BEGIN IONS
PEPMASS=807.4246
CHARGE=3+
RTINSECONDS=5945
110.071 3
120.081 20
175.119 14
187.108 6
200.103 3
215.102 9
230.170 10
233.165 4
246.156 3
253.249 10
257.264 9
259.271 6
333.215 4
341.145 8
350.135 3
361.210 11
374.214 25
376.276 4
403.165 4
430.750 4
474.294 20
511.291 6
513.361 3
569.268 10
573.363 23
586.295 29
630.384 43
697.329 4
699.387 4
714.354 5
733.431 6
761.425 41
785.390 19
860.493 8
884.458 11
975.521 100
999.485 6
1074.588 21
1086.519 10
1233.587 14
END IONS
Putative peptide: (tmt)-MLVGMVDVIFSDVAQPDQAR
Chance of being right: 99%
Other contenders: none in contention
Mods: a TMT 6/10/11-plex tag on the N-terminus; Theoretical neutral mass: 2419.2442 Da; Mass error: +3.2 ppm; Backbone bonds with an ion: 18 of 19; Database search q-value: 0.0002; Observed mass: 2419.252 Da; Residues the ladder does not order: P16-D17
Explained peaks:
- imm(F), 120.081
- y1, 175.119
- int VD-CO, 187.108
- int AQ, 200.103
- int VD, 215.102
- tag ion, 230.170
- y2, 246.156
- a1, 333.215
- int QPD, 341.145
- int FSD, 350.135
- b1, 361.210
- y3, 374.214
- int GMVD, 403.165
- b2, 474.294
- y5-NH3, 569.268
- b3, 573.363
- y5, 586.295
- b4, 630.384
- y6-NH3, 697.329
- y6, 714.354
- a5, 733.431
- b5, 761.425
- y7, 785.390
- b6, 860.493
- y8, 884.458
- b7, 975.521
- y9, 999.485
- b8, 1074.588
- y10, 1086.519
- y11, 1233.587

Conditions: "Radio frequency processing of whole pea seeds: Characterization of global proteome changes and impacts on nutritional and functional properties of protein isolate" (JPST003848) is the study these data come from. Organism of origin: Lathyrus oleraceus subsp. oleraceus. The sample: material: seed protein isolate. The proteins were cleaved with trypsin. Mass spectrometer used: Q Exactive.